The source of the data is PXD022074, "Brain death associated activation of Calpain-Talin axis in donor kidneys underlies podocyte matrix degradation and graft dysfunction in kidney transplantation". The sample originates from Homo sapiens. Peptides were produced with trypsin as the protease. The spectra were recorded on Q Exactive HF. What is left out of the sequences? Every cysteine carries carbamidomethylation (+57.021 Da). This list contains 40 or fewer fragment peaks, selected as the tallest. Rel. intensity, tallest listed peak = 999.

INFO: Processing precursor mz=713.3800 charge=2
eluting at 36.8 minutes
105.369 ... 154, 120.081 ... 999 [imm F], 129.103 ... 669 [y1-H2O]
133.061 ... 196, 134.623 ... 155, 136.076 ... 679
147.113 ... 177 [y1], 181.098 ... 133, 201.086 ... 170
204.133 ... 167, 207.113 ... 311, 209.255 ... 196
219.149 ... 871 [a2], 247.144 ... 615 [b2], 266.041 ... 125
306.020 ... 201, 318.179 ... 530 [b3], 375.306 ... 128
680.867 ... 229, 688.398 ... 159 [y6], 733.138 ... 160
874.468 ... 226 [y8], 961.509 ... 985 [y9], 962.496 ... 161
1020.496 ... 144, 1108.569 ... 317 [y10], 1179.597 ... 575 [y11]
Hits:
#1 FVAFSGEGQSLRK (99%)
Formula: C64H100N18O19; Calculated monoisotopic mass: 1424.7412 Da; Share of listed intensity explained: 65%; Species: Homo sapiens; Neutral mass: 1424.745 Da; Order not fixed by the main ion series: F1-V2, G6-E7, G8-R12